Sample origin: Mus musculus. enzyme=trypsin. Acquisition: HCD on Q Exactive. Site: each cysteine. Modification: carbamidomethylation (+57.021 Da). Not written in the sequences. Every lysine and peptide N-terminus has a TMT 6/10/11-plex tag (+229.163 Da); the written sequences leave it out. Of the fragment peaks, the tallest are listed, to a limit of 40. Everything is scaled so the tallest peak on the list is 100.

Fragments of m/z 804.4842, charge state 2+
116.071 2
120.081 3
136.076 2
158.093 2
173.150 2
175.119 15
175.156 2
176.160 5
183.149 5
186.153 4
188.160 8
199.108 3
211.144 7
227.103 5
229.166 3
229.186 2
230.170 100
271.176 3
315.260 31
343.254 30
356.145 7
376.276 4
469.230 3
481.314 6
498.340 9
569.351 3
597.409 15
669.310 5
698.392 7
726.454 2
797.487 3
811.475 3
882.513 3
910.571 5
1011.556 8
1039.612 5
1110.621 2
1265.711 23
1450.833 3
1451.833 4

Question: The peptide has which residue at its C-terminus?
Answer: Arginine (R)

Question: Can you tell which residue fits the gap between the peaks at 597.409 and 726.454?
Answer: The distance between the peaks is 129.045, which fits the residue mass of glutamate (E), 129.043.

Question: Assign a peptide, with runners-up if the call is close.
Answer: LPEELAEVPLIR
Match confidence: 0.99

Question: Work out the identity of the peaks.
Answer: 175.12 y1+ | 498.34 y4+ | 597.41 y5+ | 726.45 y6+ | 797.49 y7+ | 910.57 y8+ | 1039.61 y9+ | 1265.71 y11+ | 343.25 b1+ | 569.35 b3+ | 698.39 b4+ | 811.48 b5+ | 882.51 b6+ | 1011.56 b7+ | 1110.62 b8+ | 158.09 y1-NH3+ | 271.18 y2-NH3+ | 481.31 y4-NH3+ | 315.26 a1+ | 183.15 internal PL-CO | 199.11 internal PE-CO | 211.14 internal PL | 227.10 internal PE | 356.15 internal PEE | 469.23 internal PEEL | 669.31 internal PEELAE | 230.17 whole tag

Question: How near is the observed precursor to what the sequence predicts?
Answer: A theoretical m/z of 804.4821 puts the error at +2.6 ppm.

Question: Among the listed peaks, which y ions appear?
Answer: y1, y4, y5, y6, y7, y8, y9 and y11.